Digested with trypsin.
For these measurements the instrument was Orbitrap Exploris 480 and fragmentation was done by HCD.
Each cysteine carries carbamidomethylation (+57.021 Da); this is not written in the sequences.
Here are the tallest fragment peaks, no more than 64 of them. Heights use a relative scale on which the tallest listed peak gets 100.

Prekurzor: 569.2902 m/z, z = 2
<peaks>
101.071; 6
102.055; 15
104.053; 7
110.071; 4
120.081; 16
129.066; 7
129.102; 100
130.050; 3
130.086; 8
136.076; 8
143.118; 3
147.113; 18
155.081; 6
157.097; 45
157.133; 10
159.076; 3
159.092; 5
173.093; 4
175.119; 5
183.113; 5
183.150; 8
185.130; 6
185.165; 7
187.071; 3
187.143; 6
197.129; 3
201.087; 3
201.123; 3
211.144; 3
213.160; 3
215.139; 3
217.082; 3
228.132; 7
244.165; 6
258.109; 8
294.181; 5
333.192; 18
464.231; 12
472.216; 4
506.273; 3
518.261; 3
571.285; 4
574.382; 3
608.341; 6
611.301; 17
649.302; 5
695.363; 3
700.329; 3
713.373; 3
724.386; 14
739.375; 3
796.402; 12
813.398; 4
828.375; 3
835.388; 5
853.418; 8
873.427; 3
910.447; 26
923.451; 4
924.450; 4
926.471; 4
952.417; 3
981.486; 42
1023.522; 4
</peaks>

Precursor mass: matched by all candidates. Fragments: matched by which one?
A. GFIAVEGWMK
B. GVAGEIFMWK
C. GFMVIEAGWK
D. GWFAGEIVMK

Choice B (GVAGEIFMWK).

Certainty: 99%
Peak annotations:
y1	147.113
y2	333.192
y3	464.231
y4	611.301
y5	724.386
y7	910.447
y8	981.486
b2	157.097
b3	228.132
y1-NH3	130.086
a2	129.102
internal-AG-CO	101.071
internal-AG	129.066
internal-GE-CO	159.076
internal-GE	187.071
internal-AGE	258.109
E immonium	102.055
M immonium	104.053
F immonium	120.081
W immonium	159.092